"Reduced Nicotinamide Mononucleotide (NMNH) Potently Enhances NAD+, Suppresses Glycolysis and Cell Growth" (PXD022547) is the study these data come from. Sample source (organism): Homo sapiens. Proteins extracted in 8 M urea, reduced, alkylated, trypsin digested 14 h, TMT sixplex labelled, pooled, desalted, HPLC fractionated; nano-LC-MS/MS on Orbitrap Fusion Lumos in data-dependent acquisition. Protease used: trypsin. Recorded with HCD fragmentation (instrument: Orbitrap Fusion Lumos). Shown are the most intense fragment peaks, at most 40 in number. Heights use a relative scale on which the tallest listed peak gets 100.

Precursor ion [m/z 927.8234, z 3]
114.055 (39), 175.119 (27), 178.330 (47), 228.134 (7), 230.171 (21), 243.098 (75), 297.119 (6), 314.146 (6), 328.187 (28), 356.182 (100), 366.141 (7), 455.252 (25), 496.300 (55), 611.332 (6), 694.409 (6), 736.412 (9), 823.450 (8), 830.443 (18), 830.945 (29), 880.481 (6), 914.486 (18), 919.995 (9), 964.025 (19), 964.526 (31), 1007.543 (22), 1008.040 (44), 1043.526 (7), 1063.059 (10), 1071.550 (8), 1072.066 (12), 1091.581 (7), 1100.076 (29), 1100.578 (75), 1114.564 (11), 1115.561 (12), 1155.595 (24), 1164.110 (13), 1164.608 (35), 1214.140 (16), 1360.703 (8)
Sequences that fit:
  (ac)-AELVQGQSAPVGMK(tmt)AEGFVDALHR [very high, 99%]
Molecular formula: C119[13C]4H198N33[15N]O37S
Error: +0.0 ppm
Intensity explained: 86%
Backbone bonds with an ion: 15 of 23
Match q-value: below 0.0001
Protein's organism: Homo sapiens
Interpreted peaks:
175.119 y1
496.300 y4
611.332 y5
914.486 y8
1043.526 y9
1114.564 y10
736.412 y11²⁺
830.443 y13²⁺
964.025 y16²⁺
1007.543 y17²⁺
1100.076 y19²⁺
1164.110 y20²⁺
114.055 b1
243.098 b2
356.182 b3
455.252 b4
919.995 y15-NH3²⁺
1063.059 y18-NH3²⁺
1155.595 y20-NH3²⁺
328.187 a3
228.134 int(VQ)
314.146 int(QGQ)
230.171 intact tag
830.945 y13²⁺ M+1
964.526 y16²⁺ M+1
1008.040 y17²⁺ M+1
1100.578 y19²⁺ M+1
1115.561 y10 M+1
1164.608 y20²⁺ M+1